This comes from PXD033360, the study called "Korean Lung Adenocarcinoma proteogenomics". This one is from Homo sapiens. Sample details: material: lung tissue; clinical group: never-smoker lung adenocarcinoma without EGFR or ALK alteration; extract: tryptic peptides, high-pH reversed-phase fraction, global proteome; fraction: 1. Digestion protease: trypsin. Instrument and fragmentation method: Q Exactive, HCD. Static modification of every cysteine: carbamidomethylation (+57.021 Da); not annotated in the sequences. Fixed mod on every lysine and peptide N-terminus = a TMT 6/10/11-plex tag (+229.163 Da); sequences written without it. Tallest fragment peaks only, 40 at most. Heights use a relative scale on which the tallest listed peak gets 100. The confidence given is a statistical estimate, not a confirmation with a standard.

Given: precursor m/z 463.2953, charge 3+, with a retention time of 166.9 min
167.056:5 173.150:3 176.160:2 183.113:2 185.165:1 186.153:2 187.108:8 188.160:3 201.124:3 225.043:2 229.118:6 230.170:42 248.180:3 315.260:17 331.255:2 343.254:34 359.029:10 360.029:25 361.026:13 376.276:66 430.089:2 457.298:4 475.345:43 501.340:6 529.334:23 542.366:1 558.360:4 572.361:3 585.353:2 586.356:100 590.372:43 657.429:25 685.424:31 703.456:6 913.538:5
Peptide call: LWGVIDVK [0.99]
Modifications: only the fixed ones | Formula: C61[13C]8H112N12[15N]2O15 | Cleavages seen: 7 of 7 | Source protein: Cysteine and histidine-rich domain-containing protein 1 (CHORDC1, Q9UHD1) | Position in protein: 282-289 | Protein's organism: Homo sapiens | Residues whose order the peaks leave open: none
Ion assignments: y1 +K 376.276 | y2 +V 475.345 | y3 +D 590.372 | y4 +I 703.456 | b1 +L 343.254 | b2 +W 529.334 | b3 +G 586.356 | b4 +V 685.424 | b6 +ID 913.538 | y3-H2O 572.361 | a1 315.260 | a2 501.340 | a3 558.360 | a4 657.429 | int(ID-CO) 201.124 | int(ID) 229.118 | intact tag 230.170